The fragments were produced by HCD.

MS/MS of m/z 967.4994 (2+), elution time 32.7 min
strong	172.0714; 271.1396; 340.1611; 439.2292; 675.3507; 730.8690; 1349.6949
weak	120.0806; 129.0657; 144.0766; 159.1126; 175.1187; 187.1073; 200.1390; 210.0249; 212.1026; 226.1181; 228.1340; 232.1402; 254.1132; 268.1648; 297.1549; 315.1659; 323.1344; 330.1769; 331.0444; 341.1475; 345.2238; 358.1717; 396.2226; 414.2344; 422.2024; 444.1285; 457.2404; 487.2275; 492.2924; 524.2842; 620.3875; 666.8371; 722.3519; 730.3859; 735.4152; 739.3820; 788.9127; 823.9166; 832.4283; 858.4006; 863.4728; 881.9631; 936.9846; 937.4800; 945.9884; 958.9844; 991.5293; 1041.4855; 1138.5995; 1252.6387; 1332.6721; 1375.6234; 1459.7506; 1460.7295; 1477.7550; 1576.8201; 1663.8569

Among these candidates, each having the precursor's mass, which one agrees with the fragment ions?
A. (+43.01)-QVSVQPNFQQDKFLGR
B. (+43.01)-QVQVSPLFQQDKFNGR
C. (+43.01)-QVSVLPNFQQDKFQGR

(+43.01)-QVSVQPNFQQDKFLGR, candidate A.

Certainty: confident, 99%
Peaks accounted for: 120.0806 immonium F; 144.0766 a1; 159.1126 int VS-CO; 172.0714 b1; 175.1187 y1; 187.1073 int VS; 200.1390 int VQ-CO; 212.1026 int PN; 226.1181 int QP; 228.1340 int VQ; 232.1402 y2; 254.1132 b2-NH3; 271.1396 b2; 297.1549 int SVQ-H2O; 315.1659 int SVQ; 330.1769 a3; 340.1611 b3-H2O; 341.1475 b3-NH3; 345.2238 y3; 358.1717 b3; 414.2344 int VSVQ; 439.2292 b4-H2O; 457.2404 b4; 487.2275 int QPNF; 492.2924 y4; 620.3875 y5; 666.8371 y11-NH3++; 675.3507 y11++; 730.8690 y12-NH3++; 735.4152 y6; 739.3820 y12++; 788.9127 y13++; 823.9166 y14-NH3++; 832.4283 y14++; 863.4728 y7; 881.9631 y15++; 958.9844 precursor-NH3++; 991.5293 y8; 1138.5995 y9; 1252.6387 y10; 1332.6721 y11-NH3; 1349.6949 y11; 1459.7506 y12-H2O; 1460.7295 y12-NH3; 1477.7550 y12; 1576.8201 y13; 1663.8569 y14